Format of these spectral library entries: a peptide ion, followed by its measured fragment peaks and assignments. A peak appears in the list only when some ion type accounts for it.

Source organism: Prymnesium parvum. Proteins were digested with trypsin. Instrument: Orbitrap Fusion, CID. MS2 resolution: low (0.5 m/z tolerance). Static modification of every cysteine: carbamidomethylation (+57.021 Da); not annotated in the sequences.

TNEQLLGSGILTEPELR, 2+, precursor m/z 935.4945
514.39=0.918 = y4;586.26=0.465 = b5;643.23=0.899 = y5 or y12²⁺;699.34=0.429 = b6;744.44=0.695 = y6;
745.37=0.297 = y6 M+1;763.50=0.201 = y14²⁺;843.36=0.210 = b8;857.46=0.772 = y7;926.27=0.601 = precursor-H2O²⁺;
970.64=0.237 = y8;1013.57=0.351 = b10;1027.68=0.385 = y9;1126.72=0.317 = b11;1171.64=1.000 = y11;
1227.78=0.589 = b12;1284.74=0.560 = y12;1338.67=0.861 = b13-H2O;1356.57=0.760 = b13;1525.88=0.185 = y14
ID confidence: firm

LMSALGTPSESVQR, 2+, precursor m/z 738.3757
217.07=0.057 = a2;403.19=0.082 = b4;489.22=0.174 = y4;498.20=0.082 = b5-H2O;516.25=0.191 = b5;
573.36=0.176 = b6;600.43=0.071 = y5-H2O;616.79=0.086 = y12²⁺;656.33=0.312 = b7-H2O;657.21=0.069 = b7-H2O M+1;
674.38=0.240 = b7;705.38=0.062 = y6;729.43=1.000 = precursor-H2O²⁺;802.42=0.731 = y7;803.40=0.198 = y7 M+1;
885.47=0.054 = y8-H2O;903.49=0.118 = y8;904.44=0.065 = y8 M+1;960.46=0.583 = y9;961.36=0.125 = y9 M+1;
970.45=0.077 = b10-NH3;987.57=0.084 = b10;1073.63=0.077 = y10
ID confidence: firm

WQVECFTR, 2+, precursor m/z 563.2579
175.07=0.135 = y1;298.19=0.337 = b2-NH3;315.22=0.405 = b2;414.20=0.109 = b3;554.32=0.504 = precursor-H2O²⁺;
583.32=0.139 = y4;712.36=0.291 = y5;811.39=1.000 = y6;850.34=0.069 = b6
ID confidence: firm

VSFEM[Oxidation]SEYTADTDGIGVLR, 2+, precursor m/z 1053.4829
444.29=0.242 = y4;729.42=0.244 = y7;945.44=0.436 = y9;960.56=0.243 = y17²⁺;989.50=0.758 = b8;
1016.56=0.413 = y10;1044.43=0.309 = precursor-H2O²⁺;1090.43=0.213 = b9;1117.60=1.000 = y11;1276.55=0.378 = b11;
1280.64=0.442 = y12;1496.61=0.630 = y14;1497.59=0.207 = y14 M+1;1643.66=0.217 = y15;1931.85=0.418 = b18
ID confidence: firm

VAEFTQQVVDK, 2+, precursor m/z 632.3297
262.19=0.243 = y2;300.15=0.111 = b3;361.24=0.254 = y3;419.21=0.090 = a4;447.21=0.129 = b4;
460.26=0.095 = y4;520.27=0.111 = a5;547.23=0.175 = y9²⁺;582.98=0.098 = y10²⁺;588.34=0.154 = y5;
623.26=1.000 = precursor-H2O²⁺;676.42=0.076 = b6;716.44=0.223 = y6;817.45=0.292 = y7;903.57=0.227 = b8;
1002.51=0.235 = b9;1093.62=0.129 = y9;1117.54=0.078 = b10
ID confidence: firm

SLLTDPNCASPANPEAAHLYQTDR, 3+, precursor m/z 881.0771
314.21=0.085 = b3;397.20=0.057 = b4-H2O;415.21=0.110 = b4;512.27=0.093 = b5-H2O;530.34=0.220 = b5;
682.35=0.070 = y5;704.73=0.343 = y19³⁺;743.55=0.074 = y13²⁺;791.73=0.135 = y14²⁺;795.52=0.068 = y6;
814.67=0.113 = y22³⁺;835.34=0.302 = y15²⁺;870.85=0.112 = y16²⁺;950.90=0.064 = y17²⁺;972.53=0.143 = b9;
1056.49=1.000 = y19²⁺;1059.51=0.092 = b10;1060.52=0.059 = b10 M+1;1114.00=0.425 = y20²⁺;1164.42=0.209 = y21²⁺;
1234.14=0.061 = b23²⁺
ID confidence: firm